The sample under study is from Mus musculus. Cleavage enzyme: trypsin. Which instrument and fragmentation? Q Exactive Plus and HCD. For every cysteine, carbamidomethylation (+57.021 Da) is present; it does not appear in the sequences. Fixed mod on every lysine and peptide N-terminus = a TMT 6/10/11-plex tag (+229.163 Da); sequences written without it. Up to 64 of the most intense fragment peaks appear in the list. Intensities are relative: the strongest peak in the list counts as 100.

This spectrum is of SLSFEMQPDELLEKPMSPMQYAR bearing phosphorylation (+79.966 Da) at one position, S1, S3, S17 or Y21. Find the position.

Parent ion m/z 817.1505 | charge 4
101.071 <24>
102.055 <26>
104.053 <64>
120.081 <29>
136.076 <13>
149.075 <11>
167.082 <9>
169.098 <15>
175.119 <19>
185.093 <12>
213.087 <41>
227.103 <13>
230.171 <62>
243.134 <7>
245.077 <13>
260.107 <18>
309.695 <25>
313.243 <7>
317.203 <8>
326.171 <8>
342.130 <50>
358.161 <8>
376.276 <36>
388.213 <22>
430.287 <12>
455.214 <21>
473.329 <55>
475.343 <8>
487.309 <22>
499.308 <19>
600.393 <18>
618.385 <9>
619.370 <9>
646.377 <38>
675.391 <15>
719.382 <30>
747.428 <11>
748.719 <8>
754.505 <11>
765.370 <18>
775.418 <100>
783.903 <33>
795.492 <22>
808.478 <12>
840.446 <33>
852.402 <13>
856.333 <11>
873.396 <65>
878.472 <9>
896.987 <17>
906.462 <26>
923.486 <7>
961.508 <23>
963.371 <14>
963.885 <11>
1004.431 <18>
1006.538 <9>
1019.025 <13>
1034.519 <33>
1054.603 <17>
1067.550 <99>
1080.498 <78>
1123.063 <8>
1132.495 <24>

The fragment evidence, b1 at 317.203 and b2 at 430.287, agrees with S3 but not with S1. A modification at S3 accounts for b5 at 873.396, y16^2+ at 1067.550 and y9 at 1080.498, whereas one at S17 does not. The signal assigned to b5 at 873.396, y16^2+ at 1067.550 and y9 at 1080.498 is compatible with S3 and not with Y21. site: S3 | peptide: SLS(+79.97)FEMQPDELLEKPMSPMQYAR.

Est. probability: 99%
Annotated peaks: 101.071 is immonium Q; 102.055 is immonium E; 104.053 is immonium M; 120.081 is immonium F; 136.076 is immonium Y; 167.082 is int. SP-H2O; 175.119 is y1; 185.093 is int. SP; 213.087 is int. PD; 230.171 is cleaved tag; 243.134 is int. EL; 245.077 is int. DE; 260.107 is int. MQ; 317.203 is b1; 342.130 is int. PDE; 358.161 is int. DEL; 430.287 is b2; 455.214 is int. PDEL; 487.309 is int. EK; 499.308 is b3-H3PO4; 600.393 is int. LEK; 646.377 is b4-H3PO4; 719.382 is y10^2+; 765.370 is y6; 775.418 is b5-H3PO4; 783.903 is y11^2+; 840.446 is y12^2+; 852.402 is y7; 873.396 is b5; 896.987 is y13^2+; 906.462 is b6-H3PO4; 961.508 is y14^2+; 1004.431 is b6; 1019.025 is y15^2+; 1034.519 is b7-H3PO4; 1067.550 is y16^2+; 1080.498 is y9; 1123.063 is y17-NH3^2+; 1132.495 is b7